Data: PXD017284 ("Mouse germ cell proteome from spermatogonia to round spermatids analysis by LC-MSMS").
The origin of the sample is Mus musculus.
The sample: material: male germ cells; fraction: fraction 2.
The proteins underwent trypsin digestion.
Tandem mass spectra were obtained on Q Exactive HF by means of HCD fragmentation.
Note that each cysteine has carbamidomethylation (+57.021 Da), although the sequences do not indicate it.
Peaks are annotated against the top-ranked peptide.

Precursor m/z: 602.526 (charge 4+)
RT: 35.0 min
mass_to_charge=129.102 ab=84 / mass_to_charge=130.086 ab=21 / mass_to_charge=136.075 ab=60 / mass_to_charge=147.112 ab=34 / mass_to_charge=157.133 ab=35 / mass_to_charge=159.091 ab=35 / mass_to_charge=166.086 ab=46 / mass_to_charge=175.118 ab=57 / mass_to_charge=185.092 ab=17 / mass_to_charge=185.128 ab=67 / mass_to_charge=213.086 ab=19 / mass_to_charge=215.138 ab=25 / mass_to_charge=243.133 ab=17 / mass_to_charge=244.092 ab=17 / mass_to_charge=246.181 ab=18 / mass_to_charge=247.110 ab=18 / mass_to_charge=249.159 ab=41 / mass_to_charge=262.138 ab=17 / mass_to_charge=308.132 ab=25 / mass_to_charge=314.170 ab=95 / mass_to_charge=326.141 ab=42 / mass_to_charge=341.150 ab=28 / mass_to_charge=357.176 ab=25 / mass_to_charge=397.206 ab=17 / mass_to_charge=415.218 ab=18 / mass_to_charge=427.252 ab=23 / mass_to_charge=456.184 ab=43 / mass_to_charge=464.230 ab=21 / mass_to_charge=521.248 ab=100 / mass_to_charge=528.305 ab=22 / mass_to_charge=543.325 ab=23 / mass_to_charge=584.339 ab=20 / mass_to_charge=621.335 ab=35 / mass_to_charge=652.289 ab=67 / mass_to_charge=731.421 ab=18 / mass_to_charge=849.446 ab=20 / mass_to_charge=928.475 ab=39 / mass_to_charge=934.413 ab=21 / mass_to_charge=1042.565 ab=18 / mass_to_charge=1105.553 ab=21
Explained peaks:
mz,ion
521.248,y_5
652.289,y_6
175.118,y_1
326.141,b_3
621.335,b_6
308.132,b_3-H2O
427.252,VVID internal
464.230,y_4
934.413,y_9
849.446,b_8
Proposed peptides:
1. TSHPVVIDM[Oxidation]PEHNPGQMGGTMR, 90%
Molecular formula: C99H159N31O33S3 | Explained intensity: 30% | Backbone bonds with an ion: 8 of 21 | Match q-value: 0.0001 | Order taken from the database: T1-H3, P4-V6, I7-D8, M9-N13, P14-Q16, G19-M21